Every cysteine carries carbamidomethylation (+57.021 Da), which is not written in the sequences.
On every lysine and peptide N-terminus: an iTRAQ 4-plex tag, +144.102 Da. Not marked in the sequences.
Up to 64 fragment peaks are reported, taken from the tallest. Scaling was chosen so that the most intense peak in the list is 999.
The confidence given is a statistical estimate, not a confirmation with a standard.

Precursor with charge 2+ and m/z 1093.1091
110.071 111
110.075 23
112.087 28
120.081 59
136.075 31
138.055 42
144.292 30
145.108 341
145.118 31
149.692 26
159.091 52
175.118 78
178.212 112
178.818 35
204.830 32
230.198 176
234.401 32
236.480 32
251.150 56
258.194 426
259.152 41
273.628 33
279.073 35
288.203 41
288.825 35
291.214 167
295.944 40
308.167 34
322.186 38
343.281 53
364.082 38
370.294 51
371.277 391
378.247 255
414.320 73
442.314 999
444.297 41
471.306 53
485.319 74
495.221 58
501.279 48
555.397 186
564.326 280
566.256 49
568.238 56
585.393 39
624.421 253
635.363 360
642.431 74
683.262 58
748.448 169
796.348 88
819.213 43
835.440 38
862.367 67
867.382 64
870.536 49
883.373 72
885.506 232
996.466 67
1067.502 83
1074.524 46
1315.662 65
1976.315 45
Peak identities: imm(H) = 110.071, tag ion = 145.108, imm(W) = 159.091, a1 = 230.198, int(HL) = 251.150, b1 = 258.194, y1 = 291.214, int(HLA) = 322.186, a2 = 343.281, b2 = 371.277, y2 = 378.247, a3 = 414.320, b3 = 442.314, int(EDHL) = 495.221, b4 = 555.397, y3 = 564.326, b5-H2O = 624.421, y4 = 635.363, b5 = 642.431, y5 = 748.448, b7 = 870.536, y6 = 885.506
Suggested sequence: LIALSIDSVEDHLAWSK
P(correct): 99%
Mods: only the fixed ones | Mass error: +0.1 ppm | Cleavages seen: 12 of 16 | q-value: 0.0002 | Precursor neutral mass: 2184.204 Da | Residues the ladder does not order: I6-D7, S8-D11

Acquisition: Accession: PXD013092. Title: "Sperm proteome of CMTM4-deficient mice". Taxonomy: Mus musculus. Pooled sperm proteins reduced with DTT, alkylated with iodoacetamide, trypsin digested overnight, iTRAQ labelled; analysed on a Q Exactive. Experimental condition: material: sperm; itraq mix: Cmtm4 knockout and wild type. Enzyme: trypsin. The spectra were recorded on Q Exactive.